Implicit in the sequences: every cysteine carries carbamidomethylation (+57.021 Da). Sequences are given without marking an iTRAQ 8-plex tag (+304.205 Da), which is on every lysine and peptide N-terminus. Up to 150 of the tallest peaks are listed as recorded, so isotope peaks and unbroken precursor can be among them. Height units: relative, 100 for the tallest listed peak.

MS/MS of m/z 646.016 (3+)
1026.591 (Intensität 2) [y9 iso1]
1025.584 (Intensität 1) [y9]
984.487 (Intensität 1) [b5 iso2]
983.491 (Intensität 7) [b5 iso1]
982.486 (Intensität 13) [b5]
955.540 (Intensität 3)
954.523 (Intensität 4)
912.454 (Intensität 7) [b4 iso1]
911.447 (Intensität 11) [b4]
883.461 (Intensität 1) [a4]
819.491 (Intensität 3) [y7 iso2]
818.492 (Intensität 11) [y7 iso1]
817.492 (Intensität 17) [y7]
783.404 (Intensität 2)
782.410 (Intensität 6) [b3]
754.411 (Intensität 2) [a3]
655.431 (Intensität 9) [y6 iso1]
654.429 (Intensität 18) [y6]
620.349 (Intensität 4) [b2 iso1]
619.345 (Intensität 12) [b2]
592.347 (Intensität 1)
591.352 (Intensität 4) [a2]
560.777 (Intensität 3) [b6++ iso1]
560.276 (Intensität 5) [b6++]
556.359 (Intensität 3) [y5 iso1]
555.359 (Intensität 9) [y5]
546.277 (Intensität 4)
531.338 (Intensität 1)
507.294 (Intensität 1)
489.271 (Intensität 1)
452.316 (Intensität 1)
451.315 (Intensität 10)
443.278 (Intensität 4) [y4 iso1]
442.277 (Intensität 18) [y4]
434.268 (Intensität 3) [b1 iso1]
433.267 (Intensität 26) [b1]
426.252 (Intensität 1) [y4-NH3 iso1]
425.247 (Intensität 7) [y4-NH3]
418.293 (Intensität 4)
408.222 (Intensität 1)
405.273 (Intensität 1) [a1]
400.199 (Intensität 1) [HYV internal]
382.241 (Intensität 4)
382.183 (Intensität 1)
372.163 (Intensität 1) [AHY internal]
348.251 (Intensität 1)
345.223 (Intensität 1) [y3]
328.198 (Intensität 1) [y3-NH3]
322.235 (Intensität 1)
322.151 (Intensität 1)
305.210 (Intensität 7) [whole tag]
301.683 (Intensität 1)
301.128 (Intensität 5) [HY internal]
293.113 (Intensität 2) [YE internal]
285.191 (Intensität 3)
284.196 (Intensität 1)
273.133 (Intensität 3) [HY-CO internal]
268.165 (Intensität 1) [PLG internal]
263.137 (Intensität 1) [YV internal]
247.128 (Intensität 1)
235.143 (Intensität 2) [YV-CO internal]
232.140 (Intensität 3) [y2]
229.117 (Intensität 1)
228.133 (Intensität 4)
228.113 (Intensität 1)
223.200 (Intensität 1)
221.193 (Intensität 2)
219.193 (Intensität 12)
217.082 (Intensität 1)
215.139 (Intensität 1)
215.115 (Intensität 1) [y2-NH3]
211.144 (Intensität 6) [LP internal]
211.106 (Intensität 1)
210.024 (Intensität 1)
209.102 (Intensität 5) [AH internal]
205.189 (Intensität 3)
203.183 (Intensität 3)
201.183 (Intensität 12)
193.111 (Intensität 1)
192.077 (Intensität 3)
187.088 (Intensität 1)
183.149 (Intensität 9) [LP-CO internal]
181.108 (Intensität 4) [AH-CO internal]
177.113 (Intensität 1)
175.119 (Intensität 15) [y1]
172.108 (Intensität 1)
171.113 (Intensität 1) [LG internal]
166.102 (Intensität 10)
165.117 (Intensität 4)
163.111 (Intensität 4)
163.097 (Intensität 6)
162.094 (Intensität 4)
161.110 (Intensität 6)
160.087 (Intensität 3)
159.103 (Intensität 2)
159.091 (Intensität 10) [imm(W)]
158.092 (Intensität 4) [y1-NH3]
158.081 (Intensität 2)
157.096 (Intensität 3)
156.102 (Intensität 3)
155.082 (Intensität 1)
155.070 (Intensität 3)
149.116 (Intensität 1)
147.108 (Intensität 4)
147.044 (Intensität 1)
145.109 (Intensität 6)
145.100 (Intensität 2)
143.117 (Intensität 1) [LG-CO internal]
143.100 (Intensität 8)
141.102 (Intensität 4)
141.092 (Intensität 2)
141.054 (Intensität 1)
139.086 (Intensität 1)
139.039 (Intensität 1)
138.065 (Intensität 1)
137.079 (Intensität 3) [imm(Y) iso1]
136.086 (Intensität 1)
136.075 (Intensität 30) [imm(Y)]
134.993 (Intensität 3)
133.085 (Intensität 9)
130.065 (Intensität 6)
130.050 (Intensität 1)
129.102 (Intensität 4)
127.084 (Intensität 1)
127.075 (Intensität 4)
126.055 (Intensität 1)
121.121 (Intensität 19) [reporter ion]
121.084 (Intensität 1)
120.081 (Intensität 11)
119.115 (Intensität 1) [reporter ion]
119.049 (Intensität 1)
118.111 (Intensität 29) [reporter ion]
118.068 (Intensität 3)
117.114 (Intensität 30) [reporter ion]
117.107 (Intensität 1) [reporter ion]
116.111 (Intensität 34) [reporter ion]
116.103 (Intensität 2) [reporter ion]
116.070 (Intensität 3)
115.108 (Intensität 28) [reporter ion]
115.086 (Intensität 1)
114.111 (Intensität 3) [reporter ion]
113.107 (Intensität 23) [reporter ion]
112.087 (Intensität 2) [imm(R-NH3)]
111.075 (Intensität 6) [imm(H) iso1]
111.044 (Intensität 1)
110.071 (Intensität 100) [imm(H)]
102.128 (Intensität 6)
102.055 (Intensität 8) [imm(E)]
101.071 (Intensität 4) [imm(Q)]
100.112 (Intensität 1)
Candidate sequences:
  QWYEAHYVLPLGR (0.99)
Modifications: only the fixed ones; Theoretical neutral mass: 1935.0310 Da; Explained intensity: 72%; Source protein: Small ribosomal subunit protein eS8 (RpS8, Q8MLY8); Observed mass: 1935.026 Da

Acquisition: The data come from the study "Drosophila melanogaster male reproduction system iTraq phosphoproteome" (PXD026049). Derived from Drosophila melanogaster. Sample conditions: material: male reproductive system (testis, accessory gland, ejaculatory duct, ejaculatory bulb); extract: TiO2 phosphopeptide enrichment; mixed conditions: Wolbachia wMel-infected and uninfected males, 3 replicates each. The peptides come from proteins digested with trypsin. Instrument: Q Exactive HF (fragmentation by HCD).